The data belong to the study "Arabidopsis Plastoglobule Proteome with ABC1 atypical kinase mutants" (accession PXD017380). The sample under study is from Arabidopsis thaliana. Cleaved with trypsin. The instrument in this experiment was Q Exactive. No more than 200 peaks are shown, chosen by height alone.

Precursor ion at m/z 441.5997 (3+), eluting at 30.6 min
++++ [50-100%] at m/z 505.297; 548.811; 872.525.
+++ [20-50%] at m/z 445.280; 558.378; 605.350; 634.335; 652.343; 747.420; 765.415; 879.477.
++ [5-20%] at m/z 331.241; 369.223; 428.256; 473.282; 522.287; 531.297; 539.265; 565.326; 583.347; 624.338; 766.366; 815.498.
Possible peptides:
  LISHGGSLLNLAK | 99%
Modified residues: none | Formula: C59H103N17O17 | Explained intensity: 71% | Cleavages seen: 9 of 12
Ions assigned:
331.24: y3 +LAK
445.28: y4 +N
815.50: y8
872.53: y9 +G
505.30: y10^2 +H
548.81: y11^2 +S
605.35: y12^2 +I
652.34: b7
765.42: b8 +L
428.26: y4-17
634.34: b7-18
747.42: b8-18